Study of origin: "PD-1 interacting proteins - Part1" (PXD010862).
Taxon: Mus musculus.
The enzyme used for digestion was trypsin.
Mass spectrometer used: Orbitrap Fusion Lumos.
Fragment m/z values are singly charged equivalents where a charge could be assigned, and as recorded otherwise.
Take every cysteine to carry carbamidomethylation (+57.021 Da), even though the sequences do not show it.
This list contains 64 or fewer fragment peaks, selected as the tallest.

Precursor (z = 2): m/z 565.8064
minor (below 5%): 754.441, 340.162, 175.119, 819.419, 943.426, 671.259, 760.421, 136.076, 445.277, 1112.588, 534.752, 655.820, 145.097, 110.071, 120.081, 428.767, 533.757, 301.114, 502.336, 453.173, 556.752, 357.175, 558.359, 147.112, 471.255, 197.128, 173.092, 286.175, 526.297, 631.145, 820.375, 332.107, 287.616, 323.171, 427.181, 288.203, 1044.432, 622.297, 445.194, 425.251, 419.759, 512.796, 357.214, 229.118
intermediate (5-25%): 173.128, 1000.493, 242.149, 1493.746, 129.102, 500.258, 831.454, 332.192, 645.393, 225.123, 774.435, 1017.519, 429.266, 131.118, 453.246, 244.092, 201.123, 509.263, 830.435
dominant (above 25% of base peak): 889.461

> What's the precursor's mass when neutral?
That works out to 1129.598 Da: (m/z − 1.00728) × 2.

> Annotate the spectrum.
y1 +K: 147.11
y3 +NA: 332.19
y4 +I: 445.28
y5 +L: 558.36
y6 +S: 645.39
y7 +E: 774.44
y8 +D: 889.46
y9 +Q: 1017.52
y9^2: 509.26
b2 +IQ: 242.15
b3 +D: 357.18
y1-H2O: 129.10
y2-NH3: 201.12
y9-NH3: 1000.49
y9-H2O^2: 500.26
b2-NH3: 225.12
internal-QD: 244.09
internal-DES: 332.11
internal-DESL: 445.19

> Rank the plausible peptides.
- IQDESLINAK [99%]

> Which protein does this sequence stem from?
Serine/threonine-protein phosphatase 6 regulatory ankyrin repeat subunit B (Ankrd44, B2RXR6), residues 929 to 938.

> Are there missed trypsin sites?
Count: 0.